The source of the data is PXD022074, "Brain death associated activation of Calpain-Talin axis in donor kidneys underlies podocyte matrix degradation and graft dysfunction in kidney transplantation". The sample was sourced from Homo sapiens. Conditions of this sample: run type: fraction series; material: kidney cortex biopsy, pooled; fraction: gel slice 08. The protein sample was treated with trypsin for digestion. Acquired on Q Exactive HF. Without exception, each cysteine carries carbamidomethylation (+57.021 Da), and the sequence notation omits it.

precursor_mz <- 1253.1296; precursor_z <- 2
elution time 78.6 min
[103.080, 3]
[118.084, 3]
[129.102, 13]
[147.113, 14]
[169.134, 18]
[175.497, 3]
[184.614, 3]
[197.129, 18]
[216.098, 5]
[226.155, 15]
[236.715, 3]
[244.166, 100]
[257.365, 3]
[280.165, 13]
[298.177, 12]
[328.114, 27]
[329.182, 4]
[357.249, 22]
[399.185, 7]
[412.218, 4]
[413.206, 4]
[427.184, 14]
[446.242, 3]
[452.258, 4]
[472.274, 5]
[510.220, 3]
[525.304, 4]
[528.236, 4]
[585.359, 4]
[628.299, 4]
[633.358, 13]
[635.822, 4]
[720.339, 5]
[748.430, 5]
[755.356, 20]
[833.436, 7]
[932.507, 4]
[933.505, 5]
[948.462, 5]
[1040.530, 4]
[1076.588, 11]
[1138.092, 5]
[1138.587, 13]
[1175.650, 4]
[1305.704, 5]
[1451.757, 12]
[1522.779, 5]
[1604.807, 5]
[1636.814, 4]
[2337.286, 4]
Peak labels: 129.102 [y1-H2O], 147.113 [y1], 169.134 [int(PV-CO)], 197.129 [int(PV)], 216.098 [int(TN)], 226.155 [y2-H2O], 244.166 [y2], 280.165 [int(PVT-H2O)], 298.177 [int(PVT)], 328.114 [b3], 329.182 [int(TNL)], 357.249 [y3], 399.185 [a4], 412.218 [int(PVTN)], 413.206 [int(DPVT)], 427.184 [b4], 472.274 [y4], 510.220 [b5-H2O], 525.304 [int(PVTNL)], 528.236 [b5], 585.359 [y5], 748.430 [y6], 755.356 [b7], 932.507 [y16++], 1076.588 [y9], 1138.092 [y20++], 1175.650 [y10], 1451.757 [y12]
Proposed sequence: DDPVTNLNNAFEVAEKYLDIPK
Chance of being right: 99%
Modifications: none
Chemical formula: C112H173N27O38
Calculated monoisotopic mass: 2504.2435 Da
Precursor error: +0.5 ppm
Matched intensity: 78%
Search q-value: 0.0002
Organism: Homo sapiens
Residues the ladder does not order: N8-A10, F11-E12, A14-K16